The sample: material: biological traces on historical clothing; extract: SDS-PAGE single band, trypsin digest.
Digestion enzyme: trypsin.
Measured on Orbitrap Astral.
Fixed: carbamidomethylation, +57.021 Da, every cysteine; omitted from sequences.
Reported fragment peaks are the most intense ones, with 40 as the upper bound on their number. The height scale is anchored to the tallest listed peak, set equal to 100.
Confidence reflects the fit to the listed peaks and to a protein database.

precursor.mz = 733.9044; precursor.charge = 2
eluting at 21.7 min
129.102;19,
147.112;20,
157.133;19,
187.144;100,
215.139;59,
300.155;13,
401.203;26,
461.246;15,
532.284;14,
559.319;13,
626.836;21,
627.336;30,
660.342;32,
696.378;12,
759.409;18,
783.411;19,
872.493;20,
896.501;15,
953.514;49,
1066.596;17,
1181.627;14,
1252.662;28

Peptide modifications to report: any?
No.

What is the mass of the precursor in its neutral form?
From (m/z − 1.00728) × 2 we get 1465.794 Da.

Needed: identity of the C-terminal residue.
K (lysine).

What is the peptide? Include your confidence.
TLADLGLSHAGNVAK (firm)

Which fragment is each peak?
[(129.102, "y1-H2O"), (147.112, "y1"), (187.144, "a2"), (215.139, "b2"), (300.155, "internal-LAD"), (401.203, "b4"), (559.319, "y6"), (626.836, "y13++"), (627.336, "y13++ 13C"), (696.378, "y7"), (783.411, "y8"), (896.501, "y9"), (953.514, "y10"), (1066.596, "y11"), (1181.627, "y12"), (1252.662, "y13")]

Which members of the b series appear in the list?
b2 and b4.